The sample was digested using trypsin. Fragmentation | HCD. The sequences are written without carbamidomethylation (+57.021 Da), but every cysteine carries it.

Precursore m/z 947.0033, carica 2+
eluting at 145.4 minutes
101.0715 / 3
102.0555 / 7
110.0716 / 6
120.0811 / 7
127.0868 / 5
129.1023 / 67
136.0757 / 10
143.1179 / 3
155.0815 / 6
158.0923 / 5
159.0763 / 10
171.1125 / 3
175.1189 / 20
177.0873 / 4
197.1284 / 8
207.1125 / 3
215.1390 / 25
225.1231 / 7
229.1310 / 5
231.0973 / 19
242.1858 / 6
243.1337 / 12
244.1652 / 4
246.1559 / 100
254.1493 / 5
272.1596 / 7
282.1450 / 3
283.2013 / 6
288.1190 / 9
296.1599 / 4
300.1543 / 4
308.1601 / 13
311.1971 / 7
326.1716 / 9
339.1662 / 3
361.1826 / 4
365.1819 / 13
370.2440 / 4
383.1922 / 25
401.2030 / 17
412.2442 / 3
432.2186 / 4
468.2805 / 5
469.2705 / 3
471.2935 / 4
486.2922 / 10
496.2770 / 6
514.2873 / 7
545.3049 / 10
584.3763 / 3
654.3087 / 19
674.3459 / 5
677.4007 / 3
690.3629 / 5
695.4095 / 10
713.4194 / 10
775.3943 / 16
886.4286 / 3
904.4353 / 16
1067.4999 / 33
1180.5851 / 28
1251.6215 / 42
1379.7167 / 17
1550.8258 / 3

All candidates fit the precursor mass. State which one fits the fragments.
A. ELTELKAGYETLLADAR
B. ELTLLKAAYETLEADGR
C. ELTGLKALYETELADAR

Choice C, ELTGLKALYETELADAR. How many b and y ions match? 6 for A, 2 for B and 17 for C.

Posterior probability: 99%
Labelled peaks: a1 102.0555, imm. Y 136.0757, internal-GL-CO 143.1179, y1-NH3 158.0923, internal-TG 159.0763, internal-GL 171.1125, y1 175.1189, a2 215.1390, b2-H2O 225.1231, y2-NH3 229.1310, internal-ET 231.0973, internal-LK 242.1858, b2 243.1337, y2 246.1559, internal-LTG-H2O 254.1493, internal-LTG 272.1596, internal-LAD 300.1543, b3-H2O 326.1716, y3 361.1826, internal-GLKA 370.2440, b4-H2O 383.1922, b4 401.2030, y4 432.2186, a5 486.2922, b5-H2O 496.2770, b5 514.2873, y5 545.3049, y6 674.3459, y12^2+ 690.3629, b7-H2O 695.4095, b7 713.4194, y7 775.3943, y8-H2O 886.4286, y8 904.4353, y9 1067.4999, y10 1180.5851, y11 1251.6215, y12 1379.7167